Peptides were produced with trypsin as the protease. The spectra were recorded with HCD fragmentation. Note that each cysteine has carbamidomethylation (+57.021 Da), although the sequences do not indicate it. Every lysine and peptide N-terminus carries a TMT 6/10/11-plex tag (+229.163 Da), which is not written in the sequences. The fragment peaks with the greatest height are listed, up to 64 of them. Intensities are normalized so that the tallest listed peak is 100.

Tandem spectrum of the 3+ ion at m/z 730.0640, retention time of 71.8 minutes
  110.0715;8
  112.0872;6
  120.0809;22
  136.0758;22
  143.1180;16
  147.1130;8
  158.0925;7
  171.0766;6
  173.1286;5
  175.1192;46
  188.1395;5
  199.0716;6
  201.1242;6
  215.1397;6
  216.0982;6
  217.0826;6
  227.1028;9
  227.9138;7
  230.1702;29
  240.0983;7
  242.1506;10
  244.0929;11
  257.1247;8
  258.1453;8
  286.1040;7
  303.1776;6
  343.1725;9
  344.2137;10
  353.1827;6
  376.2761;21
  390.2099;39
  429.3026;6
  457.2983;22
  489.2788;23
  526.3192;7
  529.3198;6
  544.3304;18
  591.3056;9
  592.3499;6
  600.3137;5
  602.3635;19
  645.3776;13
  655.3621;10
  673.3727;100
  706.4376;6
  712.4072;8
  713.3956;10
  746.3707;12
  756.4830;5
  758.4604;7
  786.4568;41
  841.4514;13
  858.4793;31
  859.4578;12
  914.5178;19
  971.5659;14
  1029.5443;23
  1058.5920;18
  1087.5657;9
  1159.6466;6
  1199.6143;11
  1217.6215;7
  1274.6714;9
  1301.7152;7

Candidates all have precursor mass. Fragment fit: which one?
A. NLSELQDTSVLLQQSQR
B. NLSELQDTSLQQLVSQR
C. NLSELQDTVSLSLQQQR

NLSELQDTSLQQLVSQR, candidate B. Counting the matched b and y ions gives 15 for A, 18 for B and 12 for C.

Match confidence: 99%
Annotation:
175.1192 y1
303.1776 y2
390.2099 y3
489.2788 y4
602.3635 y5
858.4793 y7
971.5659 y8
1058.5920 y9
1159.6466 y10
1274.6714 y11
344.2137 b1
457.2983 b2
544.3304 b3
673.3727 b4
786.4568 b5
914.5178 b6
1029.5443 b7
1217.6215 b9
158.0925 y1-NH3
712.4072 y6-H2O
713.3956 y6-NH3
841.4514 y7-NH3
526.3192 b3-H2O
655.3621 b4-H2O
1199.6143 b9-H2O
429.3026 a2
645.3776 a4
758.4604 a5
173.1286 internal LS-CO
199.0716 internal SE-H2O
201.1242 internal LS
216.0982 internal SQ
217.0826 internal SE
242.1506 internal LQ
244.0929 internal QD
257.1247 internal QQ
112.0872 imm. R-NH3
230.1702 cleaved tag